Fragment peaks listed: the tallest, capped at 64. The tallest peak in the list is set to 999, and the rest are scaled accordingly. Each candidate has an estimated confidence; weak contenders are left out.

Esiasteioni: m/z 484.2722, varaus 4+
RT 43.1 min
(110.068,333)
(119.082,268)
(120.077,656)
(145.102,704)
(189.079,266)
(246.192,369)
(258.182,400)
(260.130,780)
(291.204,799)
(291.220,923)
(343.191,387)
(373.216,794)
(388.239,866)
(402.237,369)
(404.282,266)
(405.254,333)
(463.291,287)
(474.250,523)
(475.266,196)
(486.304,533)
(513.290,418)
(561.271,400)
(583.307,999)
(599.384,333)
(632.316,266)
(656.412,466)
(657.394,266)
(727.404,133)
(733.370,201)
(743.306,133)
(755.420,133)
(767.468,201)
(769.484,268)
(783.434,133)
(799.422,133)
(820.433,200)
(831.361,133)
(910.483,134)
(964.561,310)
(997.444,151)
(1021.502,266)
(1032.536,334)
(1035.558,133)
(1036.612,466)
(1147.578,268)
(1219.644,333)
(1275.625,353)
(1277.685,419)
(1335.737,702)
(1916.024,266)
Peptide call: [iTRAQ4plex]-DLLLGIDEK[iTRAQ4plex]DENK[iTRAQ4plex] [secure]
Modifications: an iTRAQ 4-plex tag on the N-terminus, an iTRAQ 4-plex tag on K9 and an iTRAQ 4-plex tag on K13
Formula: C76[13C]9H144N19[15N]3O28
Calculated monoisotopic mass: 1933.0733 Da
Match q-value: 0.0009
Order not shown by the fragments: D1-L2, D7-E11
Assignments: 291.220 (y_1), 373.216 (b_2), 405.254 (y_2), 486.304 (b_3), 583.307 (y_7(2+)), 599.384 (b_4), 656.412 (b_5), 769.484 (b_6), 1032.536 (y_6-H2O), 1147.578 (y_7-H2O)

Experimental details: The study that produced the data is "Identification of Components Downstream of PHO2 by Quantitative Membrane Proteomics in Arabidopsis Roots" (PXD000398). The sample under study is from Arabidopsis thaliana. Conditions of this sample: material: root; fraction: SCX fraction 48. Proteins were cut into peptides with trypsin. MS instrument: TripleTOF 5600.